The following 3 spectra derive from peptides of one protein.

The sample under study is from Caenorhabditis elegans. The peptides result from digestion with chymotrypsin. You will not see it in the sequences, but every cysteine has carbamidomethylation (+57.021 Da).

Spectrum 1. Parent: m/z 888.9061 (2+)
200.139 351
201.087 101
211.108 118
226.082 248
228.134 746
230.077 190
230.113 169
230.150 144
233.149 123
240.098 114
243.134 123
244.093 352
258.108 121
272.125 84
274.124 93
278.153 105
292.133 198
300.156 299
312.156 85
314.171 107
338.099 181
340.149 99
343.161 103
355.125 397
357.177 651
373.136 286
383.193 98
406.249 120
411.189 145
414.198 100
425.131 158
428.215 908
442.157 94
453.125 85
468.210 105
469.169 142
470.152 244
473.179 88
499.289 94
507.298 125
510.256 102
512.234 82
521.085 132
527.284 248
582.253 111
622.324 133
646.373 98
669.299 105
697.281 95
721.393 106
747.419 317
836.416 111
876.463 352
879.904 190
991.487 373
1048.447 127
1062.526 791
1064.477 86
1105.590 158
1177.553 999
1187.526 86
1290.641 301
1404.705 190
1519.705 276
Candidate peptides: {"QEDNLDADETRVVCL": "95%"}
Assignments:
| m/z | ion |
|---|---|
| 1177.553 | y10 |
| 1062.526 | y9 |
| 228.134 | internal NL |
| 355.125 | b3-H2O |
| 991.487 | y8 |
| 876.463 | y7 |
| 200.139 | internal NL-CO |
| 747.419 | y6 |
| 1290.641 | y11 |
| 300.156 | internal LDA |
| 373.136 | b3 |
| 1519.705 | y13 |
| 470.152 | b4-NH3 |
| 292.133 | y2 |
| 879.904 | prec-H2O^2+ |
| 230.077 | internal DN |
| 230.113 | a2 |
| 469.169 | b4-H2O |
| 258.108 | b2 |
| 240.098 | b2-H2O |
| 582.253 | b5-H2O |
| 343.161 | internal DNL |
| 414.198 | internal NLDA |
| 646.373 | y5 |
| 697.281 | b6-H2O |
| 274.124 | y2-H2O |

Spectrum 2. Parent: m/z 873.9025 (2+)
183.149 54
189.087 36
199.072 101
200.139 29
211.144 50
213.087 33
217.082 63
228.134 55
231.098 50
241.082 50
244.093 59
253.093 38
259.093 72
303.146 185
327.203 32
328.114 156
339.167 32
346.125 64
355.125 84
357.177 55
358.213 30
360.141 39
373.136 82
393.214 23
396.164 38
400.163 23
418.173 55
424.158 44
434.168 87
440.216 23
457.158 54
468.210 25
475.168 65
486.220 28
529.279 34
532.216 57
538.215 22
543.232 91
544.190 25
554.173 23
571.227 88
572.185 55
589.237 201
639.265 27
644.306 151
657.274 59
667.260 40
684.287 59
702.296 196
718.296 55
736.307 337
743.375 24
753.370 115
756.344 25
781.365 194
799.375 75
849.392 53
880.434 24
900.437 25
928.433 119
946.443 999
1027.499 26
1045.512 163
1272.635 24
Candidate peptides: {"DTEENLVPIFGNDHF": "99%"}
Assignments:
| m/z | ion |
|---|---|
| 946.443 | y8 |
| 736.307 | y6 |
| 589.237 | y5 |
| 702.296 | b6 |
| 303.146 | y2 |
| 1045.512 | y9 |
| 328.114 | b3-H2O |
| 644.306 | internal PIFGND |
| 928.433 | y8-H2O |
| 199.072 | b2-H2O |
| 571.227 | y5-H2O |
| 434.168 | internal FGND |
| 355.125 | internal EEN-H2O |
| 373.136 | internal EEN |
| 259.093 | internal EE |
| 475.168 | b4 |
| 346.125 | b3 |
| 217.082 | b2 |
| 684.287 | b6-H2O |
| 244.093 | internal EN |
| 532.216 | y4 |
| 357.177 | internal ENL |
| 718.296 | y6-H2O |
| 418.173 | y3 |
| 228.134 | internal NL |
| 572.185 | b5-NH3 |
| 183.149 | internal PI-CO |
| 457.158 | b4-H2O |
| 849.392 | y7 |
| 211.144 | internal PI |
| 231.098 | internal TE |
| 241.082 | internal EE-H2O |
| 424.158 | internal GNDH |
| 360.141 | internal TEE |
| 253.093 | internal DH |
| 189.087 | a2 |
| 529.279 | internal PIFGN |
| 213.087 | internal TE-H2O |
| 327.203 | internal NLV |
| 339.167 | internal ENL-H2O |
| 358.213 | internal PIF |
| 200.139 | internal NL-CO |
| 486.220 | internal EENL |
| 1027.499 | y9-H2O |
| 1272.635 | y11 |
| 400.163 | y3-H2O |

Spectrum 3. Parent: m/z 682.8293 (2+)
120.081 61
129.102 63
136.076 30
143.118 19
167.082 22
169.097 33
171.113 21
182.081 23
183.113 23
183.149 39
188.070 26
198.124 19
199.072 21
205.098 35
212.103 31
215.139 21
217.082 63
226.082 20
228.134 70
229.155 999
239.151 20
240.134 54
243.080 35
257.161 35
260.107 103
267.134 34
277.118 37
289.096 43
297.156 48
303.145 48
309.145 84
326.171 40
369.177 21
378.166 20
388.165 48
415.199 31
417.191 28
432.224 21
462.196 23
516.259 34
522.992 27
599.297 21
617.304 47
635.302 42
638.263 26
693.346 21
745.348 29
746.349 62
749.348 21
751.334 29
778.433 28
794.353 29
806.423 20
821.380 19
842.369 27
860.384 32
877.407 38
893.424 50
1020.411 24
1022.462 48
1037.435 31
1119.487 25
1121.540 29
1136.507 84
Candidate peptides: {"VCQKTEFENPL": "99%"}
Assignments:
| m/z | ion |
|---|---|
| 229.155 | y2 |
| 260.107 | b2 |
| 1136.507 | b9 |
| 746.349 | b6 |
| 120.081 | imm. F |
| 893.424 | b7 |
| 388.165 | b3 |
| 1022.462 | b8 |
| 617.304 | b5 |
| 289.096 | internal CQ |
| 326.171 | y3-NH3 |
| 277.118 | internal EF |
| 257.161 | internal QK |
| 516.259 | b4 |
| 212.103 | internal NP |
| 417.191 | internal CQK |
| 1119.487 | b9-NH3 |
| 599.297 | b5-H2O |
| 378.166 | internal TEF |

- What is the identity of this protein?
  Zinc finger protein ztf-7 (ztf-7, Q20448).

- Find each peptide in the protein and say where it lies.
  QEDNLDADETRVVCL (436-450), VCQKTEFENPL (506-516), DTEENLVPIFGNDHF (538-552).

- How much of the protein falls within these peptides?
  7% of the protein: 41 of 614 residues.